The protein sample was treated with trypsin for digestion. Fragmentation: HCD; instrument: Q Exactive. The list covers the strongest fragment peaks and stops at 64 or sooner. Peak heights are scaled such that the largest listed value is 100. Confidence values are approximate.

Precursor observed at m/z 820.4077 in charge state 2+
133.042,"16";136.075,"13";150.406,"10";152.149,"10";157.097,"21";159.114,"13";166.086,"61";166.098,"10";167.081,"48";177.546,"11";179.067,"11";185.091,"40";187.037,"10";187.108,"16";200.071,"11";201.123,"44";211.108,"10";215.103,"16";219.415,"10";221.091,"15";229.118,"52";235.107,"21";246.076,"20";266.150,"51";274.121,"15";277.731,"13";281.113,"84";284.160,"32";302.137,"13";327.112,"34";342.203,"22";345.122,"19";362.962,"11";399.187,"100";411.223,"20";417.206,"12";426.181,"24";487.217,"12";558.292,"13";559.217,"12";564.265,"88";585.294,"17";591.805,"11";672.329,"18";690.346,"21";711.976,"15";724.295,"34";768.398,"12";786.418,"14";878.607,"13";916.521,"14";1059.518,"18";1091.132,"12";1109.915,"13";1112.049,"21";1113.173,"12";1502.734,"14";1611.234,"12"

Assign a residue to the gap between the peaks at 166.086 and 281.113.
gap=115.027; residue=aspartate (D); residue mass=115.027

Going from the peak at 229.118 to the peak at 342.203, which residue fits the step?
They sit 113.085 apart, and that matches leucine or isoleucine (L/I) (residue mass 113.084).

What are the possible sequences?
EVIFNSLLC[Carbamidomethyl]PSVDF
Confidence: 0.99

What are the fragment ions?
166.086 is y1 +F, 281.113 is y2 +D, 564.265 is y5 +PSV, 724.295 is y6 +C[Carbamidomethyl], 229.118 is b2 +EV, 342.203 is b3 +I, 690.346 is b6 +FNS, 211.108 is b2-18, 672.329 is b6-18, 1059.518 is b9-17, 201.123 is a2, 266.150 is int(PSV-18), 284.160 is int(PSV), 327.112 is int(C[Carbamidomethyl]PS-18), 345.122 is int(C[Carbamidomethyl]PS), 399.187 is int(PSVD), 133.042 is Imm-C(cam)

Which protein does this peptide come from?
Alpha-2-macroglobulin (A2M, Q7SIH1, Bos taurus), residues 914 to 927.

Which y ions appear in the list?
y1, y2, y5 and y6.

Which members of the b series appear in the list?
b2, b3 and b6.

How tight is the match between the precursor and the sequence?
Calculated m/z: 820.4054; error: +2.7 ppm.